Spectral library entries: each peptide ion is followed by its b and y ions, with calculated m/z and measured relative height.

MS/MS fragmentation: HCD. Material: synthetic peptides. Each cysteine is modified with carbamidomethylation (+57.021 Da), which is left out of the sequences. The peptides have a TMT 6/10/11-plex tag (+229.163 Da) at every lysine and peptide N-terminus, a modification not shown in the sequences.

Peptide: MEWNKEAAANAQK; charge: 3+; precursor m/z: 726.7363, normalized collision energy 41
361.211|56.0 <b1>
376.276|93.0 <y1>
490.253|100.0 <b2>
504.334|41.0 <y2>
574.320|16.0 <b5++>
575.371|47.0 <y3>
638.842|64.0 <b6++>
674.360|64.0 <b7++>
676.333|25.0 <b3>
689.414|36.0 <y4>
709.879|33.0 <b8++>
745.397|24.0 <b9++>
760.451|45.0 <y5>
790.376|34.0 <b4>
802.419|29.0 <b10++>
831.489|32.0 <y6>
837.937|14.0 <b11++>
844.978|15.0 <y11++>
902.526|40.0 <y7>
1031.568|19.0 <y8>
1147.633|8.0 <b5>
1276.676|11.0 <b6>
1347.713|13.0 <b7>

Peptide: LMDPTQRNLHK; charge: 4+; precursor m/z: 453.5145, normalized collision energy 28
257.171|4.0 <y2++>
343.254|2.0 <b1>
376.276|9.0 <y1>
408.245|100.0 <y8+++>
448.785|2.0 <y5++>
474.295|3.0 <b2>
512.814|9.0 <y6++>
513.335|6.0 <y2>
563.338|10.0 <y7++>
589.322|45.0 <b3>
593.316|4.0 <b8++>
611.865|4.0 <y8++>
649.858|4.0 <b9++>

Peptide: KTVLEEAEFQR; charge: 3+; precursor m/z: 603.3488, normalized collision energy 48
175.119|100.0 <y1>
294.218|25.0 <b1++>
303.178|13.0 <y2>
344.742|42.0 <b2++>
394.276|44.0 <b3++>
450.246|30.0 <y3>
450.818|34.0 <b4++>
515.339|69.0 <b5++>
579.289|5.0 <y4>
579.860|51.0 <b6++>
587.428|12.0 <b1>
615.379|9.0 <b7++>
650.326|26.0 <y5>
688.476|8.0 <b2>
779.368|15.0 <y6>
787.544|6.0 <b3>
908.411|11.0 <y7>
1021.495|10.0 <y8>
1029.671|7.0 <b5>
1221.611|5.0 <y10>

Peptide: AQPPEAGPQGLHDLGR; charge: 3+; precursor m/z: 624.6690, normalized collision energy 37
175.119|6.0 <y1>
232.140|5.0 <y2>
299.159|10.0 <y5++>
301.207|13.0 <b1>
345.224|28.0 <y3>
355.701|1.0 <y6++>
384.212|3.0 <y7++>
429.266|100.0 <b2>
448.241|1.0 <y8++>
460.251|15.0 <y4>
496.767|14.0 <y9++>
525.278|8.0 <y10++>
526.319|6.0 <b3>
560.797|3.0 <y11++>
597.310|23.0 <y5>
673.844|1.0 <y13++>
710.394|7.0 <y6>
722.371|5.0 <y14++>
752.414|27.0 <b5>
764.391|2.0 <b13++>
767.416|34.0 <y7>
823.451|14.0 <b6>
880.473|25.0 <b7>
895.474|10.0 <y8>
992.527|13.0 <y9>
1049.549|11.0 <y10>
1105.584|1.0 <b9>
1120.586|7.0 <y11>
1162.605|2.0 <b10>
1249.628|2.0 <y12>
1275.689|1.0 <b11>
1346.681|3.0 <y13>

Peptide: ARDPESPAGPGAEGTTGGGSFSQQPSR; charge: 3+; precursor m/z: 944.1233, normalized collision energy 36
175.119|12.0 <y1>
229.158|3.0 <b2++>
244.135|1.0 <y4++>
262.151|2.0 <y2>
286.671|36.0 <b3++>
301.207|4.0 <b1>
335.198|2.0 <b4++>
359.204|51.0 <y3>
399.719|22.0 <b5++>
443.235|20.0 <b6++>
457.308|7.0 <b2>
487.262|16.0 <y4>
491.761|11.0 <b7++>
527.280|26.0 <b8++>
555.791|50.0 <b9++>
572.335|63.0 <b3>
604.317|15.0 <b10++>
615.321|13.0 <y5>
632.828|80.0 <b11++>
655.310|2.0 <y13++>
668.346|58.0 <b12++>
702.353|27.0 <y6>
732.868|74.0 <b13++>
761.378|37.0 <b14++>
798.431|30.0 <b5>
811.902|27.0 <b15++>
849.421|19.0 <y7>
860.898|20.0 <y18++>
862.426|14.0 <b16++>
885.463|25.0 <b6>
889.409|12.0 <y19++>
890.937|11.0 <b17++>
919.448|9.0 <b18++>
936.453|17.0 <y8>
947.958|7.0 <b19++>
973.454|12.0 <y21++>
991.474|10.0 <b20++>
993.475|24.0 <y9>
1016.970|2.0 <y22++>
1050.496|43.0 <y10>
1053.553|36.0 <b8>
1065.009|5.0 <b21++>
1107.518|100.0 <y11>
1108.525|37.0 <b22++>
1110.574|57.0 <b9>
1130.017|8.0 <y24++>
1172.554|7.0 <b23++>
1208.565|75.0 <y12>
1236.583|10.0 <b24++>
1264.648|9.0 <b11>
1309.613|27.0 <y13>
1328.625|6.0 <b26++>
1335.685|9.0 <b12>
1366.635|82.0 <y14>
1464.728|8.0 <b13>
1495.677|34.0 <y15>
1521.750|4.0 <b14>
1566.714|10.0 <y16>
1622.797|2.0 <b15>
1623.736|12.0 <y17>
1720.789|9.0 <y18>
1777.810|7.0 <y19>
1848.847|3.0 <y20>
1945.900|3.0 <y21>